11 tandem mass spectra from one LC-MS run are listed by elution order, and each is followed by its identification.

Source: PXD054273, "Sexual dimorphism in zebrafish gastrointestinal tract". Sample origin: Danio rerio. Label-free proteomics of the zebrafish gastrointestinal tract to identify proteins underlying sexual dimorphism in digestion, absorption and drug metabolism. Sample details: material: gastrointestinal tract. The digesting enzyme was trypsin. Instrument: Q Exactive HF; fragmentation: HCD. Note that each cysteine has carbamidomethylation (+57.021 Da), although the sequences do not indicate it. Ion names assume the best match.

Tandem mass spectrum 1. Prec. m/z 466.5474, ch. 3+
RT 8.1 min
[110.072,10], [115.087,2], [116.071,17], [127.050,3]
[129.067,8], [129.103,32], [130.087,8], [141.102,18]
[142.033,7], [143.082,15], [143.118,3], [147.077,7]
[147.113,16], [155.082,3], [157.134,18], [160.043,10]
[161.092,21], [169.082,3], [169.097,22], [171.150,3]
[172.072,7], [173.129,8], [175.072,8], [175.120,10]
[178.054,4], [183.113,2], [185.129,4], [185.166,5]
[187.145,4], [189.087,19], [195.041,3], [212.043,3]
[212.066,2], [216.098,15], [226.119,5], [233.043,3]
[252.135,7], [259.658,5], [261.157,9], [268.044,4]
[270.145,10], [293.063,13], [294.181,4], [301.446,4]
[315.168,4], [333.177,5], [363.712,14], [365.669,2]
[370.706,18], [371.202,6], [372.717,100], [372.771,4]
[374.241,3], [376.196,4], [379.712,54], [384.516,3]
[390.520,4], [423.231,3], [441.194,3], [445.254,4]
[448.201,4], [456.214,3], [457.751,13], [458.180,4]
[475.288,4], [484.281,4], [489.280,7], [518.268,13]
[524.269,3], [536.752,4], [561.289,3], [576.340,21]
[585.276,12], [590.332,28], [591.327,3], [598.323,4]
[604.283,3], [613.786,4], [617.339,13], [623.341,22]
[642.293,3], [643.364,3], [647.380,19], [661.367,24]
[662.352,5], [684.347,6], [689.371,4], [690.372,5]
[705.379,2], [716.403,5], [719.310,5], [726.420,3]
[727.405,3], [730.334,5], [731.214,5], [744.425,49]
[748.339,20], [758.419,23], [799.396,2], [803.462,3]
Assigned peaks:
147.113  y1 +K
333.177  y3 +GE
448.201  y4 +D
561.289  y5 +I
799.396  y7 +HT
536.752  y10^2 +GSE
585.276  y11^2 +P
390.520  y11^3
613.786  y12^2 +G
642.293  y13^2 +G
172.072  b2 +NG
129.103  y1-18
130.087  y1-17
315.168  y3-18
456.214  y8-17^2
212.066  b3-17
110.072  Imm-H
Potential peptides: {"NGGPGSEHTIDGEK": "90%"}
Precursor error: -1.1 ppm
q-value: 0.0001
Taxon: Danio rerio

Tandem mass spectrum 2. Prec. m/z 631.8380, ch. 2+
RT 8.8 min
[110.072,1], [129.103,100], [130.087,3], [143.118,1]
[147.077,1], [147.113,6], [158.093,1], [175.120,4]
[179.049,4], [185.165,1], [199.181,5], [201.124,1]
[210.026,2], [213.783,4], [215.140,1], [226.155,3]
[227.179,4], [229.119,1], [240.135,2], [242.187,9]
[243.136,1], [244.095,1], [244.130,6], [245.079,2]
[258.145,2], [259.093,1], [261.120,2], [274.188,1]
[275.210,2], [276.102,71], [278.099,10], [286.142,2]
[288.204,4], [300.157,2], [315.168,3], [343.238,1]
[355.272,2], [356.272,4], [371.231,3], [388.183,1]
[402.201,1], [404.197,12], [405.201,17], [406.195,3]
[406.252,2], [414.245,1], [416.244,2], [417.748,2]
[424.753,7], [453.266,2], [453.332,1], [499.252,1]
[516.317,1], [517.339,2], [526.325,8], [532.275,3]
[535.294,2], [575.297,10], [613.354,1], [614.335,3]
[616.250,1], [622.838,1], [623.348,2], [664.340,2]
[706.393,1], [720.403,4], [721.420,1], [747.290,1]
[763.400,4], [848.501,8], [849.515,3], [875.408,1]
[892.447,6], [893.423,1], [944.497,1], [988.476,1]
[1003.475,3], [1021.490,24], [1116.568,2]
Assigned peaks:
147.113  y1 +K
275.210  y2 +K
406.252  y3 +M
535.294  y4 +E
664.340  y5 +E
763.400  y6 +V
892.447  y7 +E
1021.490  y8 +E
575.297  y9^2 +K
242.187  b2 +LK
371.231  b3 +E
988.476  b8
1116.568  b9 +K
129.103  y1-18
130.087  y1-17
1003.475  y8-18
343.238  a3
622.838  parent-18^2
Potential peptides: {"LKEEVEEMKK": "99%"}
Precursor error: +2.1 ppm
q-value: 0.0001
Taxon: Danio rerio

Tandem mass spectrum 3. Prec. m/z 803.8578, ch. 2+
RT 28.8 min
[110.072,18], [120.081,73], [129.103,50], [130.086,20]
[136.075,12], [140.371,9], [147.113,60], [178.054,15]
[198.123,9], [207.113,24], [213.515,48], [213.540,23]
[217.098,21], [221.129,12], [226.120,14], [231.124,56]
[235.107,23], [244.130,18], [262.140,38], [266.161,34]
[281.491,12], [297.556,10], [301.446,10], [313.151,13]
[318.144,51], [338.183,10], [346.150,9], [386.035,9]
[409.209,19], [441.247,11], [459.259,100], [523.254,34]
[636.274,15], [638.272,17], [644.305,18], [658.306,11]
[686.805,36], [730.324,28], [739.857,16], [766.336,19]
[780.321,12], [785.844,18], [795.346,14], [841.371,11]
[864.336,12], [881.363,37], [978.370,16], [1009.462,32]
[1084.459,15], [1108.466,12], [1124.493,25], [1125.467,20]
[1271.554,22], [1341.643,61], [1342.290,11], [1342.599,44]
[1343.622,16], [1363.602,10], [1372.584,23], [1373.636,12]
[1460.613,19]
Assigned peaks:
147.113  y1 +K
262.140  y2 +D
409.209  y3 +F
523.254  y4 +N
638.272  y5 +D
766.336  y6 +Q
881.363  y7 +D
1009.462  y8 +K
1124.493  y9 +D
1271.554  y10 +F
636.274  y10^2
1372.584  y11 +T
686.805  y11^2
730.324  y12^2 +S
235.107  b2 +FS
841.371  b7
1084.459  b9 +QD
1460.613  b12 +NFD
129.103  y1-18
130.086  y1-17
244.130  y2-18
864.336  y7-17
217.098  b2-18
318.144  b3-18
207.113  a2
795.346  parent-17^2
120.081  Imm-F
Potential peptides: {"FSTFDKDQDNFDK": "99%"}
Precursor error: +3.9 ppm
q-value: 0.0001

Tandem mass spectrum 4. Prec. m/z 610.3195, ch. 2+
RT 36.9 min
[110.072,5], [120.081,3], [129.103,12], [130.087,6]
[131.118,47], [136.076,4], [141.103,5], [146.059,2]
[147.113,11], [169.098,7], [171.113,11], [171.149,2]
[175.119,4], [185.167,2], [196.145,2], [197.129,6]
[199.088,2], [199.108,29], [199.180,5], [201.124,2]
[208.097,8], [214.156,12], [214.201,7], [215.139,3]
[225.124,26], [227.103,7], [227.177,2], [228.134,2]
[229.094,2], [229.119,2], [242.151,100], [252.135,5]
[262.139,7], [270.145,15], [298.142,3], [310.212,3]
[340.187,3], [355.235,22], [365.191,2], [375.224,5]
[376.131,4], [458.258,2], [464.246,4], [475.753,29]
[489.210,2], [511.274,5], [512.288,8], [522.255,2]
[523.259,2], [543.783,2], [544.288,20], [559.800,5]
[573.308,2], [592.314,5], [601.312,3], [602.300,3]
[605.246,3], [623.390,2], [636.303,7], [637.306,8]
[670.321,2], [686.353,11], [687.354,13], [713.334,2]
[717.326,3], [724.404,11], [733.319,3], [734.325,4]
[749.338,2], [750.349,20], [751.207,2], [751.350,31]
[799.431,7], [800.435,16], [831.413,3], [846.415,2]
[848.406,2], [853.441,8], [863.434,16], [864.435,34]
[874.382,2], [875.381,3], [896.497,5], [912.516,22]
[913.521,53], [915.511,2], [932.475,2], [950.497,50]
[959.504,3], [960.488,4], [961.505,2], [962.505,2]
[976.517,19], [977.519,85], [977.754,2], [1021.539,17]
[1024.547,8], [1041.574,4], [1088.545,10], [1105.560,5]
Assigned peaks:
175.119  y1 +R
464.246  y4 +TST
724.404  y6 +LF
853.441  y7 +E
950.497  y8 +P
475.753  y8^2
1021.539  y9 +A
511.274  y9^2
559.800  y10^2 +P
199.108  b2 +TP
270.145  b3 +A
932.475  y8-18
252.135  b3-18
171.113  a2
242.151  a3
601.312  parent-18^2
298.142  int. APE
340.187  int. PEL
120.081  Imm-F
Potential peptides: {"TPAPELFTSTR": "99%"}
Precursor error: -0.0 ppm
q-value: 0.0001
Taxon: Danio rerio

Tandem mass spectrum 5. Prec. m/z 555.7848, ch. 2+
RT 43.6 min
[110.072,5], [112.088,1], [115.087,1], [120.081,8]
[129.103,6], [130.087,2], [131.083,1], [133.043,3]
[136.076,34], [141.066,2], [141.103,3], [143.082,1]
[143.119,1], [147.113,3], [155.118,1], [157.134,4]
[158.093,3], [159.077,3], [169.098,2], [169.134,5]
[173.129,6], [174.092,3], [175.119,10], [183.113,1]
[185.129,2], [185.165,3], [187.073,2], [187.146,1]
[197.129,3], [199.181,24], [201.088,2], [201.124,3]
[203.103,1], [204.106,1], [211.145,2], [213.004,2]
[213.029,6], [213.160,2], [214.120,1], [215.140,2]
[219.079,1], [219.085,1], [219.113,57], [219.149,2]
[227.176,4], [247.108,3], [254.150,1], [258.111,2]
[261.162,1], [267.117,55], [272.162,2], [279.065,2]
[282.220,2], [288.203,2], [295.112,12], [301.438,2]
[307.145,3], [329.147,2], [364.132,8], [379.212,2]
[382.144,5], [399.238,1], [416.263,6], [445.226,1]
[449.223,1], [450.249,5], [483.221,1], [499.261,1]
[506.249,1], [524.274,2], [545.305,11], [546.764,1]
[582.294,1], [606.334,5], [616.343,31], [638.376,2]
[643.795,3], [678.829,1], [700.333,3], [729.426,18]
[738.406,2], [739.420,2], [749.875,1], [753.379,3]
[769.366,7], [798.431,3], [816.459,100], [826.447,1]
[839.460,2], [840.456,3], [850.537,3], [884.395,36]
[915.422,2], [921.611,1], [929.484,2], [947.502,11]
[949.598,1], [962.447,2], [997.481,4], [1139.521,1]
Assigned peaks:
175.119  y1 +R
288.203  y2 +L
416.263  y3 +Q
545.305  y4 +E
616.343  y5 +A
729.426  y6 +L
816.459  y7 +S
947.502  y8 +M
295.112  b2 +YM
382.144  b3 +S
158.093  y1-17
399.238  y3-17
929.484  y8-18
364.132  b3-18
267.117  a2
157.134  int. LA-28
173.129  int. SL-28
183.113  int. SL-18
185.129  int. LA
201.088  int. AE
201.124  int. SL
219.079  int. MS
254.150  int. SLA-18
258.111  int. EQ
272.162  int. SLA
329.147  int. AEQ
112.088  Imm-R-17
136.076  Imm-Y
Potential peptides: {"YMSLAEQLR": "99%"}
Precursor error: +1.0 ppm
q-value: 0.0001
Taxon: Danio rerio

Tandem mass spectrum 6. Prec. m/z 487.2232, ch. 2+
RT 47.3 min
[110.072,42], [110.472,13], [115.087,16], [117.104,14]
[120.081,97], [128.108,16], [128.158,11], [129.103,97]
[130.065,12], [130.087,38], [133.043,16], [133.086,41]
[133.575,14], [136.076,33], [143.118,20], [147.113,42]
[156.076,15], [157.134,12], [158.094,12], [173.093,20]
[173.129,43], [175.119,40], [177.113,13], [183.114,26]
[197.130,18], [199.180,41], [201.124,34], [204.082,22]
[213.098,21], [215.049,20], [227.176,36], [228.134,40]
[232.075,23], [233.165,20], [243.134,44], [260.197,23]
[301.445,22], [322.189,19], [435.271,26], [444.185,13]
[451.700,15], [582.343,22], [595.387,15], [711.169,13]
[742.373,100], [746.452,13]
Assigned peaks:
175.119  y1 +R
322.189  y2 +F
435.271  y3 +L
582.343  y4 +F
742.373  y5 +C
451.700  y6^2 +C
232.075  b2 +AC
158.094  y1-17
204.082  a2
120.081  Imm-F
133.043  Imm-C(cam)
Potential peptides: {"ACCFLFR": "99%"}
Precursor error: +0.9 ppm
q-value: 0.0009

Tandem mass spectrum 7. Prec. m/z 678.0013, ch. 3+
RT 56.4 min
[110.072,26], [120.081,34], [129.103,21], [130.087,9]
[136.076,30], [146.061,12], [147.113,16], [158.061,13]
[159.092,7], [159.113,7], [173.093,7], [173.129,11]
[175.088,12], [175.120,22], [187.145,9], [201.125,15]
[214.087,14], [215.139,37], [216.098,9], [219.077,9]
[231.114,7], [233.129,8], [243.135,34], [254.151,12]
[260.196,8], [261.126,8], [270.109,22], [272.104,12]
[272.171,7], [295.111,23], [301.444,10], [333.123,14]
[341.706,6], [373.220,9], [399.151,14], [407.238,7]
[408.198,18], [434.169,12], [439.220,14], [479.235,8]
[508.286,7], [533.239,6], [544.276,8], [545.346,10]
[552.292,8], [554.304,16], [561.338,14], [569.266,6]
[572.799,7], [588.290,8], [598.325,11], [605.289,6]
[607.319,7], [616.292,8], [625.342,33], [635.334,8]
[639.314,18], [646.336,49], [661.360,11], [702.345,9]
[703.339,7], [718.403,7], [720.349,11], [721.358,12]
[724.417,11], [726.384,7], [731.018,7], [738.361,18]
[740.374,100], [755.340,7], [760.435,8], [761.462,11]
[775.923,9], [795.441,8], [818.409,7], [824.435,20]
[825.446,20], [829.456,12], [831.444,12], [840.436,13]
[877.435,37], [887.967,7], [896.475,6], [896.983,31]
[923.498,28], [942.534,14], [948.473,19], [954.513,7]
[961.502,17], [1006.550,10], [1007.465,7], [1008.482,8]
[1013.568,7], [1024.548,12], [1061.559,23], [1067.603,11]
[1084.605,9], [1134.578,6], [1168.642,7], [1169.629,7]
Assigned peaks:
147.113  y1 +K
260.196  y2 +L
407.238  y3 +M[Oxidation]
554.304  y4 +F
625.342  y5 +A
724.417  y6 +V
825.446  y7 +T
896.475  y8 +A
738.361  b7
1007.465  b10 +PGD
129.103  y1-18
130.087  y1-17
561.338  y5-64
761.462  y7-64
639.314  y12-17^2
720.349  b7-18
110.072  Imm-H
120.081  Imm-F
Potential peptides: {"VPHMATTPGDEATVAFM[Oxidation]LK": "99%"}
Precursor error: +0.8 ppm
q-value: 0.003
Taxon: Danio rerio

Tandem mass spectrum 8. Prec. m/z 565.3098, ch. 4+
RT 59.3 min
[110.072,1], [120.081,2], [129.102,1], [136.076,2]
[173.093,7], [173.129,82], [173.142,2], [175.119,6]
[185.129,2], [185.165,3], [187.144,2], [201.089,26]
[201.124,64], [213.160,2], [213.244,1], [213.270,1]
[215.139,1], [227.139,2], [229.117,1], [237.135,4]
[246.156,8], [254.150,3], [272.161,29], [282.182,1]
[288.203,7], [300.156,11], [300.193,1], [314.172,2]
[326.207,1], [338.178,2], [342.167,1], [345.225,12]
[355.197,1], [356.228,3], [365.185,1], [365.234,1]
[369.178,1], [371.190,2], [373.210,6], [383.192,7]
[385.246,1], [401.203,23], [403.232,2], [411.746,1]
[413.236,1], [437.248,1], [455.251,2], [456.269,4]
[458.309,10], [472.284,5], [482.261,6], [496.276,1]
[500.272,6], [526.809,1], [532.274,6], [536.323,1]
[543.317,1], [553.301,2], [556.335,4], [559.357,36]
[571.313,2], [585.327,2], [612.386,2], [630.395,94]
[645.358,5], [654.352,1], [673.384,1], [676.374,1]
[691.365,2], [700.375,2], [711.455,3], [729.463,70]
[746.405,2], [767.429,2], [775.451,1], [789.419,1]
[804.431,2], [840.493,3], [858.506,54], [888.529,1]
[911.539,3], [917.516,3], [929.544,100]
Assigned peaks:
175.119  y1 +R
288.203  y2 +I
403.232  y3 +D
532.274  y4 +E
645.358  y5 +L
746.405  y6 +T
237.135  b2 +VH
437.248  b4 +TV
536.323  b5 +V
700.375  b13^2
585.327  b11-18^2
691.365  b13-18^2
110.072  Imm-H
Potential peptides: {"VHTVVISVQHSPDITLEDIR": "90%"}
Precursor error: +1.5 ppm
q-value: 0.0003
Taxon: Danio rerio
Probably co-isolated: SLAEVATLVAR, charge 2, m/z 565.33; its peaks: b2 201.124, y2 246.156, b3 272.161, y3 345.225, b4 401.203, y4 458.309, b5 500.272, y5 559.357, b6 571.313, y6 630.395, y7 729.463, y8 858.506, y9 929.544

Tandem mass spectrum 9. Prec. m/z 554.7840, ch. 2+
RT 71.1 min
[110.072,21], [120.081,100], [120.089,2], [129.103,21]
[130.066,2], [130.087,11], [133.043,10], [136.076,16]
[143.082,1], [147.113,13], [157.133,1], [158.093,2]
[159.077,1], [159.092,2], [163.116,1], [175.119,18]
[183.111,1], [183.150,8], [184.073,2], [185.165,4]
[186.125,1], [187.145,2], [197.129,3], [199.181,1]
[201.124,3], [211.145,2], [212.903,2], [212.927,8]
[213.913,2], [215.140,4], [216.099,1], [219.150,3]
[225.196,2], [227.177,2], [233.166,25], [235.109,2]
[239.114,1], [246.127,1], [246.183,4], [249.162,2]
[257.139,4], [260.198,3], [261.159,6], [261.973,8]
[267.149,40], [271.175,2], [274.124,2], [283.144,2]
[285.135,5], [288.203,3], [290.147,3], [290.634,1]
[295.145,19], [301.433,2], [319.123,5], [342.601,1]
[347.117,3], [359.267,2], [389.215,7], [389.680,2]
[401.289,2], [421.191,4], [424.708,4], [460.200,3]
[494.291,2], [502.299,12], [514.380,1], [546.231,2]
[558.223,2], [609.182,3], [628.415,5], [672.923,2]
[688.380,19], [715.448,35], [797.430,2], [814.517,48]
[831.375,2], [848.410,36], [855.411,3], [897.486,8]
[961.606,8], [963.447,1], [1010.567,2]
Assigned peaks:
175.119  y1 +R
290.147  y2 +D
389.215  y3 +V
502.299  y4 +L
688.380  y5 +W
848.410  y6 +C
424.708  y6^2
261.159  b2 +FL
421.191  b3 +C
158.093  y1-17
233.166  a2
460.200  int. LCW
120.081  Imm-F
133.043  Imm-C(cam)
159.092  Imm-W
Potential peptides: {"FLCWLVDR": "99%"}
Precursor error: -0.1 ppm
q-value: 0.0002
Taxon: Danio rerio
Probably co-isolated: FFVSNLIIR, charge 2, m/z 554.83; its peaks: y2 288.203, b2 295.145, y3 401.289, y5 628.415, y6 715.448, y7 814.517

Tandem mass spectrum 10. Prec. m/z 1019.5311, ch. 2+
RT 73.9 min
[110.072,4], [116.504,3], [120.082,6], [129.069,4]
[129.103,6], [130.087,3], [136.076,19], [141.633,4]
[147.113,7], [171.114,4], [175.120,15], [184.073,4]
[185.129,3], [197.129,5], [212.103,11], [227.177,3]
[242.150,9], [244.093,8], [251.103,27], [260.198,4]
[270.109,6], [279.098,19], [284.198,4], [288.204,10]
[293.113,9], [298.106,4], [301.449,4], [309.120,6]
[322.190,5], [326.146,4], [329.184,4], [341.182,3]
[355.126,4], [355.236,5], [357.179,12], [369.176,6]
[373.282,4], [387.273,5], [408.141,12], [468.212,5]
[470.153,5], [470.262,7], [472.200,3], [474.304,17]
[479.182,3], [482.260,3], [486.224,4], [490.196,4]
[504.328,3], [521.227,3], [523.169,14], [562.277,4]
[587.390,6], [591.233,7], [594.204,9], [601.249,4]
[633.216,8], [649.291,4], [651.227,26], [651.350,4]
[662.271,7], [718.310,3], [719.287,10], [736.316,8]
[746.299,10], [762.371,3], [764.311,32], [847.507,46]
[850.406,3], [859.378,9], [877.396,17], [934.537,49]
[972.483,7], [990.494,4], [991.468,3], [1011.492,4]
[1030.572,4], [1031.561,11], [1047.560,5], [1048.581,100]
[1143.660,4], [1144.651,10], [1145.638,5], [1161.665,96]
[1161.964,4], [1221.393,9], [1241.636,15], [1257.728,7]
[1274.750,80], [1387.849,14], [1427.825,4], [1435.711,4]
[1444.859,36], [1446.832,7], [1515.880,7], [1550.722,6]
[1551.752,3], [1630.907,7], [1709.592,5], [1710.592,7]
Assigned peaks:
175.120  y1 +R
288.204  y2 +L
387.273  y3 +V
474.304  y4 +S
587.390  y5 +L
847.507  y7 +PY
934.537  y8 +S
1048.581  y9 +N
1161.665  y10 +L
1274.750  y11 +L
1444.859  y13 +GL
1515.880  y14 +A
1630.907  y15 +D
279.098  b2 +DY
408.141  b3 +E
523.169  b4 +D
594.204  b5 +A
651.227  b6 +G
764.311  b7 +L
877.396  b8 +L
1030.572  y9-18
1031.561  y9-17
1143.660  y10-18
1257.728  y11-17
1427.825  y13-17
633.216  b6-18
746.299  b7-18
859.378  b8-18
251.103  a2
736.316  a7
171.114  int. GL
227.177  int. LL
242.150  int. AGL
244.093  int. DAG
284.198  int. GLL
293.113  int. YE
355.236  int. AGLL
357.179  int. DAGL
479.182  int. YEDA
136.076  Imm-Y
Potential peptides: {"DYEDAGLLLNSPYLSVLR": "99%"}
Precursor error: +2.8 ppm
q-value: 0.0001
Taxon: Danio rerio

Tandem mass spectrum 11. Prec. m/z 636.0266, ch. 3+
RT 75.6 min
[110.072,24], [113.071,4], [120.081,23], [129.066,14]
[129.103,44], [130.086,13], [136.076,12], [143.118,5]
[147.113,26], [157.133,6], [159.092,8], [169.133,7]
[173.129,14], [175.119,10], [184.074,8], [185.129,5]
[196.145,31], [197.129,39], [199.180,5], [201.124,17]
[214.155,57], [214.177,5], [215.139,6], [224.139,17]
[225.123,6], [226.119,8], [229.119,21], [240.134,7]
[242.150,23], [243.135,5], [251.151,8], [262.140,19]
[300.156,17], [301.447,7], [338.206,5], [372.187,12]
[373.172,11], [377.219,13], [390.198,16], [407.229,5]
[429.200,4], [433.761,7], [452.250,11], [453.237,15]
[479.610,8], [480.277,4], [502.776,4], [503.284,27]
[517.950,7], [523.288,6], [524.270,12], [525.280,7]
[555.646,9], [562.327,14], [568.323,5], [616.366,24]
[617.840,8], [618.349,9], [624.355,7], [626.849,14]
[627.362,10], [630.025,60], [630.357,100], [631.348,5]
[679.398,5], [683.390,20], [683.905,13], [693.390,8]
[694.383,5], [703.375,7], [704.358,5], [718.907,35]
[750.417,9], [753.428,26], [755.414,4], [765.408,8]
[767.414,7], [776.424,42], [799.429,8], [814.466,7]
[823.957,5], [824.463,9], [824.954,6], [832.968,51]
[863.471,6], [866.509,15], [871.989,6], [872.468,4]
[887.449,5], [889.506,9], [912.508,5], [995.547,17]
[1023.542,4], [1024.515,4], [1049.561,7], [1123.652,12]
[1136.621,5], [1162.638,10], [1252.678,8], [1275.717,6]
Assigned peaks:
147.113  y1 +K
262.140  y2 +D
390.198  y3 +Q
503.284  y4 +I
616.366  y5 +L
753.428  y6 +H
377.219  y6^2
866.509  y7 +L
433.761  y7^2
995.547  y8 +E
1123.652  y9 +K
562.327  y9^2
1252.678  y10 +E
626.849  y10^2
683.390  y11^2 +L
718.907  y12^2 +A
776.424  y13^2 +D
517.950  y13^3
832.968  y14^2 +L
555.646  y14^3
889.506  y15^2 +I
242.150  b2 +QI
129.103  y1-18
130.086  y1-17
372.187  y3-18
373.172  y3-17
617.840  y10-18^2
767.414  y13-18^2
823.957  y14-18^2
824.463  y14-17^2
224.139  b2-18
225.123  b2-17
338.206  b3-17
452.250  b4-18
453.237  b4-17
523.288  b5-18
524.270  b5-17
765.408  b7-18
1023.542  b9-17
1136.621  b10-17
568.323  b10-18^2
693.390  b12-18^2
814.466  b14-17^2
214.155  a2
630.025  parent-18^3
630.357  parent-17^3
157.133  int. AL-28
185.129  int. AL
201.124  int. LD-28
215.139  int. LE-28
229.119  int. LD
243.135  int. LE
251.151  int. LH
300.156  int. LDA
429.200  int. DALE
110.072  Imm-H
Potential peptides: {"QILDALEKELHLIQDK": "99%"}
Precursor error: +0.4 ppm
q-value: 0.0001
Taxon: Danio rerio